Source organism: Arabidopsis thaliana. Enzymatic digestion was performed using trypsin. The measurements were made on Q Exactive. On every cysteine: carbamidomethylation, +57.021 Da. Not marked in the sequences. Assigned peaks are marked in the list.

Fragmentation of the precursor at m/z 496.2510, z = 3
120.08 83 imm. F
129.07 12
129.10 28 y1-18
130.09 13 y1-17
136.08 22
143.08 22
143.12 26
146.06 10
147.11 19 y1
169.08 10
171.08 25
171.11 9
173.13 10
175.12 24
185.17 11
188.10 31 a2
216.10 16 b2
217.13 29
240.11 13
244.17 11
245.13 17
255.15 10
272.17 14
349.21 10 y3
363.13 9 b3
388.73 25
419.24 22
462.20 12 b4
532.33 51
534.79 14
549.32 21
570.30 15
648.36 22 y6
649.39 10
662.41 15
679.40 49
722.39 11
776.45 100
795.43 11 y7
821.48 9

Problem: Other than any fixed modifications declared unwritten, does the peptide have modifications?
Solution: The answer is yes: oxidation on M3.

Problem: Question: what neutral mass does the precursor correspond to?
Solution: The value is 1485.731 Da, the product of (m/z − 1.00728) and 3.

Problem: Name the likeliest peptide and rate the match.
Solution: TNM[Oxidation]VMVFGEITTK
ID confidence: secure